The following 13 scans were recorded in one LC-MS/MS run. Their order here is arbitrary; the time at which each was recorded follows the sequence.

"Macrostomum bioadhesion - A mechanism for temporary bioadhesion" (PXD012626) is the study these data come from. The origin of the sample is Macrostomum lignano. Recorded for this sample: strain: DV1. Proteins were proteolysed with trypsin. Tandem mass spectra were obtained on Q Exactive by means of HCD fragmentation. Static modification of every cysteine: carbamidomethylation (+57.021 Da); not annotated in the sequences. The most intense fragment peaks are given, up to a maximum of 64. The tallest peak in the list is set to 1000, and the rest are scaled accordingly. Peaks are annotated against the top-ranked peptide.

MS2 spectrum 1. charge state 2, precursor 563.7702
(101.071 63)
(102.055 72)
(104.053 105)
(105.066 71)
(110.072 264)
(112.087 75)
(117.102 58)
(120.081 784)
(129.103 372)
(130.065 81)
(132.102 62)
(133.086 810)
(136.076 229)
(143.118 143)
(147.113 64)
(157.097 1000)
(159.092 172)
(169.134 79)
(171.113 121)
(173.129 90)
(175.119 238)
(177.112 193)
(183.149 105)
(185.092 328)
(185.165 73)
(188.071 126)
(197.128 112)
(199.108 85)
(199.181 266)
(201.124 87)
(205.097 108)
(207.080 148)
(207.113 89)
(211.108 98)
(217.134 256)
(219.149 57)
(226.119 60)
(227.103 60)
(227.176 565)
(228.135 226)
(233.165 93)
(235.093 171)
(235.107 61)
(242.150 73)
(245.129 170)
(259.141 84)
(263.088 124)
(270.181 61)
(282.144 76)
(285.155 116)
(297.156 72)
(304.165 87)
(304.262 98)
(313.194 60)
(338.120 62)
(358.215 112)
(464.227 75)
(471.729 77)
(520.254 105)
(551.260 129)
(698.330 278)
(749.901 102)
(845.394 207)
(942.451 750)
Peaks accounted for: 175.119 is y1, 464.227 is y4, 551.260 is y5, 698.330 is y6, 845.394 is y7, 942.451 is y8, 471.729 is y8 2+, 520.254 is y9 2+, 185.092 is b2, 282.144 is b3, 259.141 is y2-NH3, 157.097 is a2, 104.053 is immonium M, 112.087 is immonium R-NH3, 120.081 is immonium F
Plausible peptides:
* SPPFFSGMTR: 0.99
Elution time: 39.1 minutes

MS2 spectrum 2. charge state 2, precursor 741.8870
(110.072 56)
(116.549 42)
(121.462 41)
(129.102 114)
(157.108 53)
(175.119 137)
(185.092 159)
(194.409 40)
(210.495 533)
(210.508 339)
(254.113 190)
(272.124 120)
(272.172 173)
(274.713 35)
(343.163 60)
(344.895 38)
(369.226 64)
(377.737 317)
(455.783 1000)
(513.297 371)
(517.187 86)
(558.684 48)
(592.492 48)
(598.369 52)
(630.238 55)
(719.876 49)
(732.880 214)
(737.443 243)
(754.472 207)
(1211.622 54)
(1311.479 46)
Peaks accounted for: 175.119 is y1, 272.172 is y2, 754.472 is y6, 455.783 is y8 2+, 513.297 is y9 2+, 185.092 is b2, 272.124 is b3, 343.163 is b4, 630.238 is b7, 157.108 is y1-H2O, 737.443 is y6-NH3, 254.113 is b3-H2O, 732.880 is precursor-H2O 2+
Plausible peptides:
* (+42.01)-AASADDGVPTKRPR: 0.99
Elution time: 19.7 minutes

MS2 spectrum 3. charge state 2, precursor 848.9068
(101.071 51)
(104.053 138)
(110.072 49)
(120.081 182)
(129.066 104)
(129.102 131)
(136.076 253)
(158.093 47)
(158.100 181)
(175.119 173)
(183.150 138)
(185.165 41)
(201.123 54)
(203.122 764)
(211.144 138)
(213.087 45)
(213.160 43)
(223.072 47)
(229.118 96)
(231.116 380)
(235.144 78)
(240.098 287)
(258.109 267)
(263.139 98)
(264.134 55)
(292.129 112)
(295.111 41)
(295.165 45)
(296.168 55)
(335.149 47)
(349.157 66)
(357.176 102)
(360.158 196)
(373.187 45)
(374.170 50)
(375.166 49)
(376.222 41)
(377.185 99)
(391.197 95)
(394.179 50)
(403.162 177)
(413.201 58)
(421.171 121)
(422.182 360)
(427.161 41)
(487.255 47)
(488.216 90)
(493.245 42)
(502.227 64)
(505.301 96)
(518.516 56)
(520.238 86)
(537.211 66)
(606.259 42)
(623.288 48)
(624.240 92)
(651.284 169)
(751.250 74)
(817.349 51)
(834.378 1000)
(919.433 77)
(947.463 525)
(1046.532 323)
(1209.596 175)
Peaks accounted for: 175.119 is y1, 335.149 is y2, 422.182 is y3, 537.211 is y4, 624.240 is y5, 834.378 is y7, 947.463 is y8, 1046.532 is y9, 1209.596 is y10, 231.116 is b2, 360.158 is b3, 488.216 is b4, 651.284 is b5, 158.093 is y1-NH3, 817.349 is y7-NH3, 203.122 is a2, 623.288 is a5, 183.150 is internal LP-CO, 185.165 is internal VL-CO, 201.123 is internal IS, 211.144 is internal LP, 213.160 is internal VL, 229.118 is internal VE, 235.144 is internal YV-CO, 240.098 is internal EQ-H2O, 258.109 is internal EQ, 263.139 is internal YV, 264.134 is internal QY-CO, 292.129 is internal QY, 357.176 is internal VEQ, 376.222 is internal YVL, 391.197 is internal QYV, 403.162 is internal EQY-H2O, 413.201 is internal PISD, 421.171 is internal EQY, 520.238 is internal VEQY, 101.071 is immonium Q, 104.053 is immonium M, 136.076 is immonium Y
Plausible peptides:
* MVEQYVLPISDSCR: 0.99
Elution time: 40.7 minutes

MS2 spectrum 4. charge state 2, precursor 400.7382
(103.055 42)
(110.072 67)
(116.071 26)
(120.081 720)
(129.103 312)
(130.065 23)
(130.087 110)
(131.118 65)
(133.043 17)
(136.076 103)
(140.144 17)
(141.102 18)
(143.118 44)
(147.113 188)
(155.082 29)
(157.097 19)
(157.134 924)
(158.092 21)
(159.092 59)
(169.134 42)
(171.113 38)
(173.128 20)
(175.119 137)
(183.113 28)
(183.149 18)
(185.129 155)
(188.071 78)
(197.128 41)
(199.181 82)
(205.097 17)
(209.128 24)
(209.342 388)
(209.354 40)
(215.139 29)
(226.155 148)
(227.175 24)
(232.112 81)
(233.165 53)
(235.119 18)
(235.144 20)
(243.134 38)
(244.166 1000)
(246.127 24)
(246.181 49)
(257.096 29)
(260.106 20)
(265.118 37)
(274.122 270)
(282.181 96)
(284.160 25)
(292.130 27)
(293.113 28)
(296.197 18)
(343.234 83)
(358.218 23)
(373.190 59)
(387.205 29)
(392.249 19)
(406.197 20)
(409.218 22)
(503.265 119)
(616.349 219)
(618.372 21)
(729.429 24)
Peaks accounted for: 147.113 is y1, 244.166 is y2, 343.234 is y3, 503.265 is y4, 616.349 is y5, 729.429 is y6, 185.129 is b2, 129.103 is y1-H2O, 130.087 is y1-NH3, 226.155 is y2-H2O, 157.134 is a2, 169.134 is internal VP-CO, 197.128 is internal VP, 199.181 is internal LL-CO, 227.175 is internal LL, 232.112 is internal CV-CO, 246.127 is internal LC-CO, 260.106 is internal CV, 274.122 is internal LC, 373.190 is internal LCV, 387.205 is internal LLC, 133.043 is immonium C(cam)
Plausible peptides:
* ALLCVPK: 0.99
Elution time: 30.9 minutes

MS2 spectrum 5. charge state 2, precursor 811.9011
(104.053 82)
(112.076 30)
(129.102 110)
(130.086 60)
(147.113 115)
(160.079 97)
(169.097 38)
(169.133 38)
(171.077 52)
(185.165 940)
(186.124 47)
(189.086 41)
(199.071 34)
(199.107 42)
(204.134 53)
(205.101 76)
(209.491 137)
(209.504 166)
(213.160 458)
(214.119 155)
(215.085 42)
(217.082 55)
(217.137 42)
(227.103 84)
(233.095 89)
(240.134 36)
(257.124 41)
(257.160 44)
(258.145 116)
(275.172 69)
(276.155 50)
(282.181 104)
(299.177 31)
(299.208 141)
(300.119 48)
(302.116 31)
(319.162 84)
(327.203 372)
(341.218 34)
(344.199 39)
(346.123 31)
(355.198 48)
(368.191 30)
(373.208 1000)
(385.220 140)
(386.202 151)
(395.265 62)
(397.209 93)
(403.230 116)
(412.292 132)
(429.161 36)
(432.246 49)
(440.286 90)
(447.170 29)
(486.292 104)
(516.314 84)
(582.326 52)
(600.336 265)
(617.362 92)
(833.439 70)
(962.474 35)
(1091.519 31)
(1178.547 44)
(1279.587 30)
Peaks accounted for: 147.113 is y1, 275.172 is y2, 403.230 is y3, 516.314 is y4, 617.362 is y5, 833.439 is y7, 962.474 is y8, 1091.519 is y9, 1178.547 is y10, 1279.587 is y11, 213.160 is b2, 344.199 is b3, 129.102 is y1-H2O, 130.086 is y1-NH3, 257.160 is y2-H2O, 258.145 is y2-NH3, 385.220 is y3-H2O, 386.202 is y3-NH3, 600.336 is y5-NH3, 185.165 is a2, 346.123 is internal SEE, 447.170 is internal TSEE, 104.053 is immonium M
Plausible peptides:
* VIMTSEESETIQQK: 0.99
Elution time: 26.9 minutes

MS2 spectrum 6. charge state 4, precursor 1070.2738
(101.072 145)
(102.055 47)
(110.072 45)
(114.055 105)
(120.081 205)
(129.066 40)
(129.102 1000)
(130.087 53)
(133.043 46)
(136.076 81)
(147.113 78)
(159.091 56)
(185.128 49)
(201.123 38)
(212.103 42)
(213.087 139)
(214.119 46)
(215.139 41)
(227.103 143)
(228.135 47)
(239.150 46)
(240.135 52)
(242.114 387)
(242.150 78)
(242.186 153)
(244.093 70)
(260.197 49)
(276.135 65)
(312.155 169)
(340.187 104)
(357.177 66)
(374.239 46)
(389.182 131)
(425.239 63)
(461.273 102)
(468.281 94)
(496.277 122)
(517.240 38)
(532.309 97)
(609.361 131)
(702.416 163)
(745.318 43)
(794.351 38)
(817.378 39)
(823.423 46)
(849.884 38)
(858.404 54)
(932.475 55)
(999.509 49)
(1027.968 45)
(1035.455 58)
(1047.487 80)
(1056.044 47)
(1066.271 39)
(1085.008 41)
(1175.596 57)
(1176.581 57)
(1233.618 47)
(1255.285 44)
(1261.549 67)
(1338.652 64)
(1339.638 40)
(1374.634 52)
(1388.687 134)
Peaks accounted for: 147.113 is y1, 260.197 is y2, 374.239 is y3, 461.273 is y4, 532.309 is y5, 702.416 is y7, 932.475 is y9, 1047.487 is y10, 1175.596 is y11, 1338.652 is y12, 849.884 is y15 2+, 1027.968 is y18 2+, 1176.581 is y21 2+, 1388.687 is y25 2+, 114.055 is b1, 242.114 is b2, 389.182 is b3, 517.240 is b4, 817.378 is b7, 1035.455 is b9, 1261.549 is b11, 1374.634 is b12, 999.509 is b18 2+, 1056.044 is b19 2+, 129.102 is y1-H2O, 130.087 is y1-NH3, 242.186 is y2-H2O, 214.119 is a2, 185.128 is internal LA, 213.087 is internal PD, 227.103 is internal PE, 228.135 is internal IN, 242.150 is internal GIA, 244.093 is internal NE, 276.135 is internal QF, 312.155 is internal PDV, 340.187 is internal PEL, 357.177 is internal INE, 425.239 is internal PDVL, 468.281 is internal PELK, 496.277 is internal PDVLA, 609.361 is internal PDVLAL, 101.072 is immonium Q, 102.055 is immonium E, 120.081 is immonium F, 133.043 is immonium C(cam), 136.076 is immonium Y
Plausible peptides:
* (+42.01)-AQFQKGDMSPELKPDVLALINEICAEYKDDDGIASNLK: 0.99
Elution time: 64.2 minutes

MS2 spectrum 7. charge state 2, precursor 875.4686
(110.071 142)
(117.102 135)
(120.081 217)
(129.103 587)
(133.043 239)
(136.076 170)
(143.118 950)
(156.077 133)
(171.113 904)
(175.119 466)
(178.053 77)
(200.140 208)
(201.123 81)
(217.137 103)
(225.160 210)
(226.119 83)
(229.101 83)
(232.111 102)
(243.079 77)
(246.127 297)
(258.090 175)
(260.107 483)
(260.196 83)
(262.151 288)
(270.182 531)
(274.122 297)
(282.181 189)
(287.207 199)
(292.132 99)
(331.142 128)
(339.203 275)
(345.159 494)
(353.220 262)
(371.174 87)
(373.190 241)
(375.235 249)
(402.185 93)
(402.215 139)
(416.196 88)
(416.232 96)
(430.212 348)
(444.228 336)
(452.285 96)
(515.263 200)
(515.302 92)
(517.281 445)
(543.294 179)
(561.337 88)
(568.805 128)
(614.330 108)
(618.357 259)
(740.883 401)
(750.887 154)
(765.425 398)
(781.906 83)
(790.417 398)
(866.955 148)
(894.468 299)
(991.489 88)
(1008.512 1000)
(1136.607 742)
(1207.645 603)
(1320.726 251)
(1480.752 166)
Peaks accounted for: 175.119 is y1, 262.151 is y2, 375.235 is y3, 561.337 is y5, 618.357 is y6, 765.425 is y7, 894.468 is y8, 1008.512 is y9, 1136.607 is y10, 568.805 is y10 2+, 1207.645 is y11, 1320.726 is y12, 1480.752 is y13, 740.883 is y13 2+, 790.417 is y14 2+, 171.113 is b2, 270.182 is b3, 430.212 is b4, 543.294 is b5, 614.330 is b6, 991.489 is y9-NH3, 781.906 is y14-NH3 2+, 143.118 is a2, 402.215 is a4, 515.302 is a5, 866.955 is precursor-NH3 2+, 200.140 is internal AK, 201.123 is internal IS, 232.111 is internal VC-CO, 246.127 is internal CL-CO, 260.107 is internal VC, 274.122 is internal CL, 292.132 is internal FGS, 345.159 is internal CLA, 373.190 is internal VCL, 444.228 is internal VCLA, 120.081 is immonium F, 133.043 is immonium C(cam)
Plausible peptides:
* AVVCLAKNEFGSVISR: 0.99
Elution time: 38.6 minutes

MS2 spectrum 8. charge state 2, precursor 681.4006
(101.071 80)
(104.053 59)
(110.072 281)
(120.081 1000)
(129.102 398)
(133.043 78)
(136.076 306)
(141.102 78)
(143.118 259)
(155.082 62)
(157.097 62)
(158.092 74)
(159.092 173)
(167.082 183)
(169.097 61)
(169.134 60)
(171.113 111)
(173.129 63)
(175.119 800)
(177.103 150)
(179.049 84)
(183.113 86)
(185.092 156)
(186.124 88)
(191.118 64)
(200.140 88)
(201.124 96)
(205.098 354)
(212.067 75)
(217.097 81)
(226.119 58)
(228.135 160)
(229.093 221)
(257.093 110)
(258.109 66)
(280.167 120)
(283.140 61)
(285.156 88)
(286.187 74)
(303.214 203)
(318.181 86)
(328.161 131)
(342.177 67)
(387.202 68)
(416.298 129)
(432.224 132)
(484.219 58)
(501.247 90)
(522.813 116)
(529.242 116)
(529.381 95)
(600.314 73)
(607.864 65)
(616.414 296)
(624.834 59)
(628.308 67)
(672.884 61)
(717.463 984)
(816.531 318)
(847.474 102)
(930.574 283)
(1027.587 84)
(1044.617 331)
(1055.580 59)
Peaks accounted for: 175.119 is y1, 303.214 is y2, 416.298 is y3, 529.381 is y4, 616.414 is y5, 717.463 is y6, 816.531 is y7, 930.574 is y8, 1044.617 is y9, 522.813 is y9 2+, 607.864 is y11 2+, 205.098 is b2, 318.181 is b3, 432.224 is b4, 158.092 is y1-NH3, 286.187 is y2-NH3, 1027.587 is y9-NH3, 529.242 is b5-NH3, 628.308 is b6-NH3, 177.103 is a2, 672.884 is precursor-NH3 2+, 143.118 is internal GI-CO, 171.113 is internal GI, 173.129 is internal VT-CO, 183.113 is internal VT-H2O, 200.140 is internal IN-CO, 201.124 is internal VT, 228.135 is internal IN, 229.093 is internal NN, 285.156 is internal GIN, 328.161 is internal NNV, 342.177 is internal INN, 120.081 is immonium F
Plausible peptides:
* FGINNVTSLIKR: 0.99
Elution time: 43.2 minutes

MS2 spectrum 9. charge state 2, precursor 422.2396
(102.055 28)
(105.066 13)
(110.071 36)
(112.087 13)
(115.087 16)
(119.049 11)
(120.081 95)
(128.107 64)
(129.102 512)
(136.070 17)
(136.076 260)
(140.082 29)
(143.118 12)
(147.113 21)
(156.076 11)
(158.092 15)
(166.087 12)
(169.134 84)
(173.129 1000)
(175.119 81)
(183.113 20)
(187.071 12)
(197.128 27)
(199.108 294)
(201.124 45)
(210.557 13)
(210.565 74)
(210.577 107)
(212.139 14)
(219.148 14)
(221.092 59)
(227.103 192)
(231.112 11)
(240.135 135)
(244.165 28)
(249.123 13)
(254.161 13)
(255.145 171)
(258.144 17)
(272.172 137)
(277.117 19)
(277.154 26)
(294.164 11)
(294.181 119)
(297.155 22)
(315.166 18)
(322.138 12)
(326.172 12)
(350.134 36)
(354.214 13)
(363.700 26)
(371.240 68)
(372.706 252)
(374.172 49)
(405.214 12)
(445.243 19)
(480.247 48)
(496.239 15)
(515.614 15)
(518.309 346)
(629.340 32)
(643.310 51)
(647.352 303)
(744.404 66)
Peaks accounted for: 175.119 is y1, 272.172 is y2, 371.240 is y3, 518.309 is y4, 647.352 is y5, 744.404 is y6, 372.706 is y6 2+, 197.128 is b2, 326.172 is b3, 158.092 is y1-NH3, 254.161 is y2-H2O, 255.145 is y2-NH3, 354.214 is y3-NH3, 629.340 is y5-H2O, 363.700 is y6-H2O 2+, 169.134 is a2, 374.172 is internal PEF, 102.055 is immonium E, 112.087 is immonium R-NH3, 120.081 is immonium F
Plausible peptides:
* VPEFVPR: 0.99
Elution time: 30.3 minutes

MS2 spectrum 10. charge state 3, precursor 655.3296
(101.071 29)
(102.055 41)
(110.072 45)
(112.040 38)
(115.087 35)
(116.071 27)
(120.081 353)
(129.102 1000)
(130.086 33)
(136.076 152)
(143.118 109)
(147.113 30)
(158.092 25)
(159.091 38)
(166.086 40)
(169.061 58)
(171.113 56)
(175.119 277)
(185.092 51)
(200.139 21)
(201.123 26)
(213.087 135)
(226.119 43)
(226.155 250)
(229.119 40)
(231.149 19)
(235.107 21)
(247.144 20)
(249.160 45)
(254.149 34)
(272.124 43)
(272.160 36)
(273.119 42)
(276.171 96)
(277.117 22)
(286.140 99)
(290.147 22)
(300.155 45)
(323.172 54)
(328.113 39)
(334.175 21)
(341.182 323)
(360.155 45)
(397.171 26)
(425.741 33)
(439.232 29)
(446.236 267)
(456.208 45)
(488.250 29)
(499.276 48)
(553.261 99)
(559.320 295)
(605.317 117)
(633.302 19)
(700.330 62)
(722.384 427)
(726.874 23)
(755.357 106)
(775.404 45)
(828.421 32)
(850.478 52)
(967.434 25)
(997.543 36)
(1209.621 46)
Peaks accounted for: 175.119 is y1, 290.147 is y2, 446.236 is y4, 559.320 is y5, 722.384 is y6, 850.478 is y7, 425.741 is y7 2+, 997.543 is y8, 499.276 is y8 2+, 1209.621 is y10, 605.317 is y10 2+, 726.874 is y12 2+, 775.404 is y13 2+, 300.155 is b3, 755.357 is b7, 967.434 is b9, 158.092 is y1-NH3, 273.119 is y2-NH3, 169.061 is b2-H2O, 397.171 is b4-H2O, 102.055 is a1, 272.160 is a3, 143.118 is internal GL-CO, 171.113 is internal GL, 185.092 is internal DP-CO, 201.123 is internal LD-CO, 213.087 is internal DP, 226.155 is internal PK, 229.119 is internal LD, 272.124 is internal GVD, 276.171 is internal FK, 286.140 is internal GLD, 328.113 is internal DPD, 334.175 is internal YLG, 341.182 is internal DPK, 360.155 is internal PDF, 439.232 is internal FKY, 456.208 is internal DPKD, 488.250 is internal PDFK, 553.261 is internal PKDPD, 700.330 is internal PKDPDF, 120.081 is immonium F, 136.076 is immonium Y
Plausible peptides:
* (+42.01)-SGLDPKDPDFKYLGVDR: 0.99
Elution time: 40.0 minutes

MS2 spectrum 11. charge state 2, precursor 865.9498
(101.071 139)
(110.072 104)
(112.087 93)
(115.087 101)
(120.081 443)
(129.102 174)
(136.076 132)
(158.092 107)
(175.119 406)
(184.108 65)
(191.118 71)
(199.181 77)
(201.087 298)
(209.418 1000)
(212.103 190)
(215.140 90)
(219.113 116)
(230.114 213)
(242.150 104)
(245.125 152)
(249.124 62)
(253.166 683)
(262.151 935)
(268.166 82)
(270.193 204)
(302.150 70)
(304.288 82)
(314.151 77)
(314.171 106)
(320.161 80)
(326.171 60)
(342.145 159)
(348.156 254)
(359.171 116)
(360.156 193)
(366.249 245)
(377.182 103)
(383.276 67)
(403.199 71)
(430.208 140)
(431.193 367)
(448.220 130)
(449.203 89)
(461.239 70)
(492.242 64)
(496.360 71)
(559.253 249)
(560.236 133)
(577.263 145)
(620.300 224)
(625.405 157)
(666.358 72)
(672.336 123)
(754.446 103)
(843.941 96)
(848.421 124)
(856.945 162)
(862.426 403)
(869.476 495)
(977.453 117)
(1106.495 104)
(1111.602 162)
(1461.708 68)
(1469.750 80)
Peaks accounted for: 175.119 is y1, 262.151 is y2, 492.242 is y4, 620.300 is y5, 862.426 is y7, 977.453 is y8, 1106.495 is y9, 1461.708 is y12, 270.193 is b2, 383.276 is b3, 496.360 is b4, 625.405 is b5, 754.446 is b6, 869.476 is b7, 1111.602 is b9, 1469.750 is b12, 158.092 is y1-NH3, 245.125 is y2-NH3, 253.166 is b2-NH3, 366.249 is b3-NH3, 856.945 is precursor-H2O 2+, 212.103 is internal QT-H2O, 230.114 is internal QT, 101.071 is immonium Q, 112.087 is immonium R-NH3
Plausible peptides:
* IRLLEEDLEQTESR: 0.99
Elution time: 36.0 minutes

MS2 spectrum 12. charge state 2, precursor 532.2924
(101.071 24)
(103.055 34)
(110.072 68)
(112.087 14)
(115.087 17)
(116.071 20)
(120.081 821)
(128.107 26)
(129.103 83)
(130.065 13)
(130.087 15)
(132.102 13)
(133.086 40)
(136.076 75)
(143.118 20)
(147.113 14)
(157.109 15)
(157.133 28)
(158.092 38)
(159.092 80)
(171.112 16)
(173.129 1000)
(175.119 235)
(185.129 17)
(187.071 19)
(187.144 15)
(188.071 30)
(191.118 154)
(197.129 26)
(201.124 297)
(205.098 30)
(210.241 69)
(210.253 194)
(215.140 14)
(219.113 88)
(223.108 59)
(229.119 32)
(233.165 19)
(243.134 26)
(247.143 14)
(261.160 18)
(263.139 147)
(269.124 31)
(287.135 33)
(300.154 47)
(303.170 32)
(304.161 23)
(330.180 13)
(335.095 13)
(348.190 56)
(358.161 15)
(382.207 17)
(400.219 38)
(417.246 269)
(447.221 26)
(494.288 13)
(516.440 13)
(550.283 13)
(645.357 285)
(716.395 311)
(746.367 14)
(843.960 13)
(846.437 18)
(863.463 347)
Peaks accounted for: 175.119 is y1, 304.161 is y2, 417.246 is y3, 645.357 is y5, 716.395 is y6, 863.463 is y7, 201.124 is b2, 348.190 is b3, 157.109 is y1-H2O, 158.092 is y1-NH3, 287.135 is y2-NH3, 400.219 is y3-NH3, 846.437 is y7-NH3, 330.180 is b3-H2O, 173.129 is a2, 157.133 is internal AL-CO, 185.129 is internal AL, 191.118 is internal FA-CO, 215.140 is internal LE-CO, 219.113 is internal FA, 229.119 is internal LD, 233.165 is internal LF-CO, 243.134 is internal LE, 261.160 is internal LF, 300.154 is internal ALD, 358.161 is internal DLE, 447.221 is internal FALD, 112.087 is immonium R-NH3, 120.081 is immonium F
Plausible peptides:
* SLFALDLER: 0.99
Elution time: 47.7 minutes

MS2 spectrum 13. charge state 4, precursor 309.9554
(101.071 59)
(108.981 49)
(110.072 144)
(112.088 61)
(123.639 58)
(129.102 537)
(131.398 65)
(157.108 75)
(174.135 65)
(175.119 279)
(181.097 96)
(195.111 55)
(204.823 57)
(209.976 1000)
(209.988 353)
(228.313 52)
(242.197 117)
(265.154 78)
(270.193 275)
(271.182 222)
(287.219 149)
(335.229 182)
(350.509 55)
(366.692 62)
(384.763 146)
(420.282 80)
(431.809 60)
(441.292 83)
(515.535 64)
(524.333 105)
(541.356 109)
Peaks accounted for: 175.119 is y1, 541.356 is y4, 271.182 is y4 2+, 335.229 is y5 2+, 384.763 is y6 2+, 420.282 is y7 2+, 270.193 is b2, 157.108 is y1-H2O, 524.333 is y4-NH3, 242.197 is a2, 101.071 is immonium Q, 112.088 is immonium R-NH3
Plausible peptides:
* RLQAVKPLRR: 0.99
Elution time: 17.7 minutes